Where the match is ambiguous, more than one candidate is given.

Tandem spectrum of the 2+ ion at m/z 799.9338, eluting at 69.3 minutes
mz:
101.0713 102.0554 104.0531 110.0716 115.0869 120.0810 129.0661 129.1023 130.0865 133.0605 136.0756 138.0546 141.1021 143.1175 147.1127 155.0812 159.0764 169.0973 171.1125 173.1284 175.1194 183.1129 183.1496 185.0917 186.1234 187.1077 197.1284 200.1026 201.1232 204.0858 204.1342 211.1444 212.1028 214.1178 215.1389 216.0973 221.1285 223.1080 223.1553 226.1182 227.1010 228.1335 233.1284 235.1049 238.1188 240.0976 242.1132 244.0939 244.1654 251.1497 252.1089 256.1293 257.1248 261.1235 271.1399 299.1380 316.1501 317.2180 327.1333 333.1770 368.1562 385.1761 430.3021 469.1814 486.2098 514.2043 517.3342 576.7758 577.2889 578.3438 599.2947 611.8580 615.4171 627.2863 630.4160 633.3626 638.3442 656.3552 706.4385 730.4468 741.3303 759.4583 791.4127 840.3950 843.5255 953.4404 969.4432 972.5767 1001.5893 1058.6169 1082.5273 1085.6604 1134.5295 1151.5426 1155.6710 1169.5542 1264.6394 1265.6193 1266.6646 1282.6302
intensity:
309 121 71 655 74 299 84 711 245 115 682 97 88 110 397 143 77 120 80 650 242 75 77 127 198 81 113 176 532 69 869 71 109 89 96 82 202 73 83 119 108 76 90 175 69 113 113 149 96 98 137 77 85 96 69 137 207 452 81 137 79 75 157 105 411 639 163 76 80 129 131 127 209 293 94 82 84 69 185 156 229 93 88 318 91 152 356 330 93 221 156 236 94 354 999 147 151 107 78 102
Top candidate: DFNHINVELSLLGK [0.99]
Precursor mass error: +4.2 ppm | Intensity explained: 47% | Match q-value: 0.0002 | Measured neutral mass: 1597.853 Da | Residues the ladder does not order: D1-N3
Ions assigned:
- 102.0554: imm. E
- 110.0716: imm. H
- 120.0810: imm. F
- 129.1023: y1-H2O
- 130.0865: y1-NH3
- 147.1127: y1
- 186.1234: y2-H2O
- 187.1077: y2-NH3
- 204.1342: y2
- 235.1049: a2
- 317.2180: y3
- 430.3021: y4
- 486.2098: a4
- 514.2043: b4
- 517.3342: y5
- 576.7758: b10-NH3²⁺
- 599.2947: a5
- 611.8580: y11²⁺
- 627.2863: b5
- 630.4160: y6
- 741.3303: b6
- 759.4583: y7
- 791.4127: prec-NH3²⁺
- 840.3950: b7
- 969.4432: b8
- 972.5767: y9
- 1082.5273: b9
- 1085.6604: y10
- 1151.5426: b10-H2O
- 1169.5542: b10
- 1264.6394: b11-H2O
- 1265.6193: b11-NH3
- 1282.6302: b11

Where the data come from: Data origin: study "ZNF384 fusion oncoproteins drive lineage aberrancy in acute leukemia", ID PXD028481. The sample is from Homo sapiens. The sample: extract: RIME chromatin immunoprecipitation. Enzymatic digestion was performed using trypsin. Fragmentation by HCD; spectra measured on Q Exactive.